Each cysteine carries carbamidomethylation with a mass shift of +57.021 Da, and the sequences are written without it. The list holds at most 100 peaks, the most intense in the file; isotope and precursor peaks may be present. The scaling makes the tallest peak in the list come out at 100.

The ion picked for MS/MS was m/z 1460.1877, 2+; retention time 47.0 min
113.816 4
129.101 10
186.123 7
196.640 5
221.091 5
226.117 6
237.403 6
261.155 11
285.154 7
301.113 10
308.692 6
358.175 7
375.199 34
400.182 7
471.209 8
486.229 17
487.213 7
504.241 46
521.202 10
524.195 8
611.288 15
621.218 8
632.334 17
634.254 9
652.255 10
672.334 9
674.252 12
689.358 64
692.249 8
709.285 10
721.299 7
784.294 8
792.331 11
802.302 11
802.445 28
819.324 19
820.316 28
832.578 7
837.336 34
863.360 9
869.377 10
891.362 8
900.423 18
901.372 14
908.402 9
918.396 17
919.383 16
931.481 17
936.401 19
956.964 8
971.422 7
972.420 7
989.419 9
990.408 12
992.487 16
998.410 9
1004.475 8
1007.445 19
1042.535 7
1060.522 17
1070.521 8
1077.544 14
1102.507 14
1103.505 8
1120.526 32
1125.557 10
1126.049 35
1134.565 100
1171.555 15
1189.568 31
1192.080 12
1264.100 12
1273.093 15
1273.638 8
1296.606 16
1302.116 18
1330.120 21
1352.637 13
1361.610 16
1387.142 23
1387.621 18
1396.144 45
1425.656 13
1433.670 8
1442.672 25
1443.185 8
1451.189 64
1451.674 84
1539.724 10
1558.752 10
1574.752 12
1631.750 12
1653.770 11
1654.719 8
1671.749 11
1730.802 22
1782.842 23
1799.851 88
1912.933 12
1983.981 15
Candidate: GASTGYDNAVALPAGGRGDEEELGKENNK
Match probability: 0.99
Mods: none; Elemental formula: C120H191N37O48; Calculated monoisotopic mass: 2918.3642 Da; Mass error: -1.2 ppm; Bonds covered: 23 of 28; Precursor neutral mass: 2918.361 Da; Order not fixed by the main ion series: G1-A2, G5-Y6, P13-A14, G16-R17, G18-D19
Peaks accounted for: 261.155 y_2; 375.199 y_3; 504.241 y_4; 632.334 y_5; 689.358 y_6; 802.445 y_7; 931.481 y_8; 1060.522 y_9; 1189.568 y_10; 1361.610 y_12; 1574.752 y_14; 1631.750 y_15; 1799.851 y_17; 900.423 y_17++; 1912.933 y_18; 956.964 y_18++; 1983.981 y_19; 992.487 y_19++; 1077.544 y_21++; 1134.565 y_22++; 1192.080 y_23++; 1302.116 y_25++; 1352.637 y_26++; 1396.144 y_27++; 652.255 b_7; 837.336 b_9; 936.401 b_10; 1007.445 b_11; 1120.526 b_12; 1558.752 b_17; 1730.802 b_19; 1273.093 b_26++; 1330.120 b_27++; 1387.142 b_28++; 129.101 y_1-H2O; 358.175 y_3-NH3; 486.229 y_4-H2O; 487.213 y_4-NH3; 672.334 y_6-NH3; 1171.555 y_10-H2O; 1782.842 y_17-NH3; 1125.557 y_22-H2O++; 1126.049 y_22-NH3++; 1387.621 y_27-NH3++; 634.254 b_7-H2O; 819.324 b_9-H2O; 820.316 b_9-NH3; 918.396 b_10-H2O; 919.383 b_10-NH3; 989.419 b_11-H2O; 990.408 b_11-NH3; 1102.507 b_12-H2O; 1264.100 b_26-H2O++; 1451.189 parent-H2O++; 186.123 int GK; 221.091 int GY; 226.117 int PAG; 285.154 int NAV; 301.113 int DNA; 400.182 int DNAV; 1103.505 b_12-H2O isotope

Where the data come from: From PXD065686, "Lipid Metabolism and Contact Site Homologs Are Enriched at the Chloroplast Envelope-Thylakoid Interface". Species sampled: Lathyrus oleraceus. Sample conditions: material: chloroplast membrane fraction; extract: sucrose gradient membrane fraction, in-gel tryptic digest. Peptides were produced with trypsin as the protease. For these measurements the instrument was Orbitrap Eclipse.